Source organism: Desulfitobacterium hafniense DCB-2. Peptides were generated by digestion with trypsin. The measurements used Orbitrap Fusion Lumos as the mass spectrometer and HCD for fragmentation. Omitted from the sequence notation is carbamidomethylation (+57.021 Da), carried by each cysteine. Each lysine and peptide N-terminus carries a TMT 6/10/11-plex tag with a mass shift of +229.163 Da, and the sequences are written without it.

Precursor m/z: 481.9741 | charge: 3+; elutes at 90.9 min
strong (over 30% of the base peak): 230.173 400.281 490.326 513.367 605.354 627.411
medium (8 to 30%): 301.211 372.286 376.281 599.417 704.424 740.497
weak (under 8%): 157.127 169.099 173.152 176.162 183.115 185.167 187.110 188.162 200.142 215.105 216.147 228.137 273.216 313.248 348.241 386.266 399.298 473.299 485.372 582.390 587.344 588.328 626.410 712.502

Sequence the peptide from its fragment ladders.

The precursor, m/z 481.9741 with charge state 3+, has neutral mass 1442.900 Da.

y series, read from the C-terminus, starting from water plus a proton (19.018):
y1 376.281: +357.263 = K(+229.16)
y2 490.326: +114.045 = N
y3 605.354: +115.028 = D
y4 704.424: +99.070 = V
Intact peptide (MH+) less the final y ion: 739.48 = a gap of unknown composition

b series, N-terminal residue first, counted from a proton (1.007):
b1 301.211: +300.204 = A with the terminal +229.16
b2 400.281: +99.070 = V
b3 513.367: +113.086 = L/I
b4 627.411: +114.044 = N
b5 740.497: +113.086 = L/I

Peptide matched to the spectrum: AVLNIVDNK, computed mass 1442.886 Da. The steps do not tell L from I, so the letters chosen there are not shown by the ladders.

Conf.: 0.99
Peak assignments: y1 = 376.281 | y2 = 490.326 | y3 = 605.354 | y4 = 704.424 | b1 = 301.211 | b2 = 400.281 | b3 = 513.367 | b4 = 627.411 | b5 = 740.497 | y2-NH3 = 473.299 | y3-H2O = 587.344 | y3-NH3 = 588.328 | a1 = 273.216 | a2 = 372.286 | a3 = 485.372 | a4 = 599.417 | a5 = 712.502 | int. VD-CO = 187.110 | int. LN-CO = 200.142 | int. VD = 215.105 | int. LN = 228.137 | tag ion = 230.173